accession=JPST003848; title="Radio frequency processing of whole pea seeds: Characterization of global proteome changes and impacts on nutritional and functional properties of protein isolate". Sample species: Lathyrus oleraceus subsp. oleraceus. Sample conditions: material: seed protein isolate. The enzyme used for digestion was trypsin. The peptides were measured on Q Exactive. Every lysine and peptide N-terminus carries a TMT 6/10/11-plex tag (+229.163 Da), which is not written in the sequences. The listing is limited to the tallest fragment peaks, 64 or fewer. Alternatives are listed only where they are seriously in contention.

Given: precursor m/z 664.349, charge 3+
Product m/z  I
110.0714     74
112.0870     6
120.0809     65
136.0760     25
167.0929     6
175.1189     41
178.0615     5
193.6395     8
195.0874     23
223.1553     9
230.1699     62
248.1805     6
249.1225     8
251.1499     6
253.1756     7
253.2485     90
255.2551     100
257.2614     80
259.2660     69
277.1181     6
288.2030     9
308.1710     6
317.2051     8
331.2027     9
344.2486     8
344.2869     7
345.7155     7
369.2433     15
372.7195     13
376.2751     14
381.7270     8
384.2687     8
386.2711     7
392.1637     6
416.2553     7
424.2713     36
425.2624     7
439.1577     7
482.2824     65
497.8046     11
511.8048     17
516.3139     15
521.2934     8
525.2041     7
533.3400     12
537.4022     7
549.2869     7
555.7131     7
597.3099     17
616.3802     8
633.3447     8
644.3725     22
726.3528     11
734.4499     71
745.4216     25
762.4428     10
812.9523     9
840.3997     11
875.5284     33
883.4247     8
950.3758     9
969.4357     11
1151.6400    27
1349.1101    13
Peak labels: 110.07: imm(H) | 112.09: imm(R-NH3) | 120.08: imm(F) | 175.12: y1 | 193.64: b1++ | 230.17: intact tag | 288.20: y2 | 308.17: internal-GHI | 331.20: b3++ | 372.72: b4-H2O++ | 381.73: b4++ | 386.27: b1 | 425.26: y3 | 439.16: internal-EN[+0.9840]GH | 482.28: y4 | 511.80: b6++ | 516.31: b2-NH3 | 533.34: b2 | 597.31: y5 | 633.34: b8++ | 644.37: b3-NH3 | 726.35: y6 | 734.45: a4 | 745.42: b4-NH3 | 762.44: b4 | 840.40: y7 | 875.53: b5 | 969.44: y8 | 1151.64: b7
Candidates:
1. RFQTLFENEN[+0.9840]GHIR (confidence 99%)
PTMs: deamidation on N10
Elemental formula: C85[13C]4H136N25[15N]O26
Matched intensity: 51%
Bond coverage: 13 of 13
Observed mass: 1990.025 Da
Residues whose order the peaks leave open: none